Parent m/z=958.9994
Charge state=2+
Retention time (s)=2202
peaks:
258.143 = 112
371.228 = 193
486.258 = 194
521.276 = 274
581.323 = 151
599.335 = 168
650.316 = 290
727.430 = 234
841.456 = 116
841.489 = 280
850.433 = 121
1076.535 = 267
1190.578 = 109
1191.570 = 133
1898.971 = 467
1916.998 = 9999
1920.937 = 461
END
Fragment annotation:
| m/z | ion |
|---|---|
| 521.276 | y4 |
| 650.316 | y5 |
| 850.433 | y7 |
| 1076.535 | y9 |
| 1190.578 | y10 |
| 258.143 | b3 |
| 371.228 | b4 |
| 486.258 | b5 |
| 599.335 | b6 |
| 727.430 | b7 |
| 841.489 | b8 |
| 581.323 | b6-H2O |
| 1916.998 | precursor |
ID: SVALDLKNPESIETC(cam)LK - secure
Mods: carbamidomethylation on C15
Molecular formula: C82H141N21O29S
Calculated monoisotopic mass: 1915.9925 Da
Precursor error: -4.3 ppm
Explained intensity: 91%
Protein: Alpha-methylacyl-CoA racemase (CCNA_01917, A0A0H3C7Q8)
Location: 57-73
Stretches of unproven order: S1-A3, P9-E10, S11-I12, T14-K17

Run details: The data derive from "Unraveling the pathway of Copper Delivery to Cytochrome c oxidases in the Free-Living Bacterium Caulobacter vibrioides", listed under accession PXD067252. organism=Caulobacter vibrioides NA1000. Experimental condition: strain: NA1000; material: whole cells. Peptides were produced with trypsin as the protease. The spectra were recorded on timsTOF Pro.